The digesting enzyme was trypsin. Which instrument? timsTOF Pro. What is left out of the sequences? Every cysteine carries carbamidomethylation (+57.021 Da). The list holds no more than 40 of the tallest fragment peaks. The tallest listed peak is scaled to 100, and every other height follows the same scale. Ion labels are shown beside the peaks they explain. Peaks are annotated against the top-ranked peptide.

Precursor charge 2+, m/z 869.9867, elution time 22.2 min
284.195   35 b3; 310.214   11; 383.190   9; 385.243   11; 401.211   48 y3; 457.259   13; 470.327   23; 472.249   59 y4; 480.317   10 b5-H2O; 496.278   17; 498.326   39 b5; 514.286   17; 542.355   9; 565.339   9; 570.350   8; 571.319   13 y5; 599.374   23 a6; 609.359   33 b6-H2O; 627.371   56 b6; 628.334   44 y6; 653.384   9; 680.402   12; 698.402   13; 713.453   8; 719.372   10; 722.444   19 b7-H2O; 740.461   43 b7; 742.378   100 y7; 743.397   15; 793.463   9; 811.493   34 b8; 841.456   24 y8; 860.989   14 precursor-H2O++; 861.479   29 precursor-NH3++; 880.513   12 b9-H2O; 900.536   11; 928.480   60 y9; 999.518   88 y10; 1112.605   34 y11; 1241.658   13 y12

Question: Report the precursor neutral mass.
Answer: The expression (m/z − 1.00728) × 2 evaluates to 1737.959 Da.

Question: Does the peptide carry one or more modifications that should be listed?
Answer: Negative.

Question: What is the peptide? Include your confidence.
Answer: GILLTEIASVNGVAPER (99%)